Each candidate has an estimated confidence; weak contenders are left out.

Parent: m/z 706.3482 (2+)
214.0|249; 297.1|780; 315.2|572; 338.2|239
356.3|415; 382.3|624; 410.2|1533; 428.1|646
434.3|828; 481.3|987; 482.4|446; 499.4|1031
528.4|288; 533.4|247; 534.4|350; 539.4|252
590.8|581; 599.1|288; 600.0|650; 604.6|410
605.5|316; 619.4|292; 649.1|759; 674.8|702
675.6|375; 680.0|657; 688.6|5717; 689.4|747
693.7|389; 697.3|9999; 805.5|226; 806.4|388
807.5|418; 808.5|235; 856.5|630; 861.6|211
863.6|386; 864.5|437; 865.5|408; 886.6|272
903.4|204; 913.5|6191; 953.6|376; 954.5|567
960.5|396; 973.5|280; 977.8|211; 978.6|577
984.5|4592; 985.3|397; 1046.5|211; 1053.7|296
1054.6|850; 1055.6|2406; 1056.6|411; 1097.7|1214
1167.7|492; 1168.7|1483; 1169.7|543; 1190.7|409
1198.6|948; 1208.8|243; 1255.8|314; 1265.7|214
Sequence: (cam)-VGTIAGC(cam)YVTEGK, probability 0.50
Observed mass: 1410.682 Da
Matched peaks: [(297.1, "b3-H2O"), (410.2, "b4-H2O"), (434.3, "y4"), (481.3, "b5-H2O"), (499.4, "b5"), (528.4, "a6"), (533.4, "y5"), (697.3, "prec-H2O 2+"), (856.5, "y7"), (913.5, "y8"), (960.5, "b9-H2O"), (978.6, "b9"), (984.5, "y9"), (985.3, "y9 M+1"), (1097.7, "y10"), (1198.6, "y11"), (1265.7, "b12")]

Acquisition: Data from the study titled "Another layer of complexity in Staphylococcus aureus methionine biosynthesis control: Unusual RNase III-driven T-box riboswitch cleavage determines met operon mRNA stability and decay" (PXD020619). The sample analysed here came from Staphylococcus aureus subsp. aureus str. Newman. Sample conditions: strain: Newman; material: cells; medium: chemically defined medium without methionine; treatment: methionine addition after methionine deprivation; dose: 10 mM methionine. Proteins were digested with trypsin. MS2 resolution: low (0.5 m/z tolerance).